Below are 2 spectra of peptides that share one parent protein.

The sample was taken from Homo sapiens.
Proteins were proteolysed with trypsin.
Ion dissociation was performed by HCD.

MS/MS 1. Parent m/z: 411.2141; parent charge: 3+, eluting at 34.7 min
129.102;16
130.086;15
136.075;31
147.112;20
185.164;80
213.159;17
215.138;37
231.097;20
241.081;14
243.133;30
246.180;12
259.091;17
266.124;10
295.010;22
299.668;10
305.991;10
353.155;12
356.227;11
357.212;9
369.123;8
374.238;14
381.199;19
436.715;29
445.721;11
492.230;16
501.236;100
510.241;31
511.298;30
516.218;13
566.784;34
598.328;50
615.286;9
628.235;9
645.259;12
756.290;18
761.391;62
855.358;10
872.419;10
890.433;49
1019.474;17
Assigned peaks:
147.112 y1
246.180 y2
374.238 y3
511.298 y4
598.328 y5
299.668 y5(2+)
761.391 y6
381.199 y6(2+)
890.433 y7
445.721 y7(2+)
1019.474 y8
510.241 y8(2+)
566.784 y9(2+)
213.159 b2
129.102 y1-H2O
130.086 y1-NH3
356.227 y3-H2O
357.212 y3-NH3
872.419 y7-H2O
436.715 y7-H2O(2+)
501.236 y8-H2O(2+)
185.164 a2
215.138 internal LE-CO
231.097 internal EE-CO
241.081 internal EE-H2O
243.133 internal LE
259.091 internal EE
266.124 internal HQ
353.155 internal SHQ
516.218 internal YSHQ
136.075 imm. Y
Proposed peptide: VLEEYSHQVK - 0.99

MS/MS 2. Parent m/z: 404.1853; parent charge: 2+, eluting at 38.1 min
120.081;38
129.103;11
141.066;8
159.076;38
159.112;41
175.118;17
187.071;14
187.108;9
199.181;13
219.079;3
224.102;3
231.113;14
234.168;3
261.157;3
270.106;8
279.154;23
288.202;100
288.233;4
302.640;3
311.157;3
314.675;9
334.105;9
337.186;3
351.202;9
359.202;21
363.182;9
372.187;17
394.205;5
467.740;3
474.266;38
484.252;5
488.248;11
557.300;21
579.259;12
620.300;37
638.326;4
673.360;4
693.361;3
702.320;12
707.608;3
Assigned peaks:
175.118 y1
288.202 y2
474.266 y4
311.157 y5(2+)
187.071 b2
334.105 b3
557.300 y5-CH4SO
279.154 y5-CH4SO(2+)
302.640 y5-NH3(2+)
270.106 b3-CH4SO
159.076 a2
372.187 precursor-CH4SO(2+)
Proposed peptide: DAM(ox)ADIR - 0.95

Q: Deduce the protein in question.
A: Coiled-coil domain-containing protein 158 (CCDC158, Q5M9N0).

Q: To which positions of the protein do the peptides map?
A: VLEEYSHQVK (79-88), DAMADIR (127-133).

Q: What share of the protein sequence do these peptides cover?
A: Of 1113 residues, they cover 17 (2%).